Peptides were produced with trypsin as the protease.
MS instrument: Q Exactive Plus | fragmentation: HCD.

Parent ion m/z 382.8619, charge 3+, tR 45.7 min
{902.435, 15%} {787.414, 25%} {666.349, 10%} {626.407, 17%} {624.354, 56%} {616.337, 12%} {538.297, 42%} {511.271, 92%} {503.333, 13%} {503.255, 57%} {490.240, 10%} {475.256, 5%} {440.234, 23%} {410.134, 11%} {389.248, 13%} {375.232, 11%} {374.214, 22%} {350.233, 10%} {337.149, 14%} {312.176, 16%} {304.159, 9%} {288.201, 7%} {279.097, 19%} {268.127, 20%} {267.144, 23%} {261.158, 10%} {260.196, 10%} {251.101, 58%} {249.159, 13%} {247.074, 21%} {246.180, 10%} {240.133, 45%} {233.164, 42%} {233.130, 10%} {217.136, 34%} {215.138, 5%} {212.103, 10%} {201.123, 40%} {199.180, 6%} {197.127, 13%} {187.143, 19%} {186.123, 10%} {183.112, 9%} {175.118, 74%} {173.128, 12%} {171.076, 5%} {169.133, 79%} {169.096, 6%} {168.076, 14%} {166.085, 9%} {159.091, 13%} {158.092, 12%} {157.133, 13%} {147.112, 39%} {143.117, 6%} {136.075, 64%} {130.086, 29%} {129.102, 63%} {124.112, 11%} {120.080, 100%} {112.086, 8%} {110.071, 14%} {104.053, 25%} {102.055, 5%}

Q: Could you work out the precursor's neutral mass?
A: It is 1145.564 Da, since (m/z − 1.00728) × 3 gives that value.

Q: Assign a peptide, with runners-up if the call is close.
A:
  LMDYLAQHR, probability 0.99

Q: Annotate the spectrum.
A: 175.118 (y(1)) | 312.176 (y(2)) | 440.234 (y(3)) | 511.271 (y(4)) | 624.354 (y(5)) | 787.414 (y(6)) | 902.435 (y(7)) | 158.092 (y(1)-NH3) | 217.136 (a(2)) | 410.134 (int(MDY)) | 104.053 (imm. M) | 110.071 (imm. H) | 112.086 (imm. R-NH3) | 136.075 (imm. Y)

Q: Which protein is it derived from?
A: Adenosine deaminase (add, Q9KNI7), residues 231 to 239.

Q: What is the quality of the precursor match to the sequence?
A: Calculation gives m/z 382.8623, hence an error of -1.1 ppm.

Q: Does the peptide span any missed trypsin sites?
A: It has none.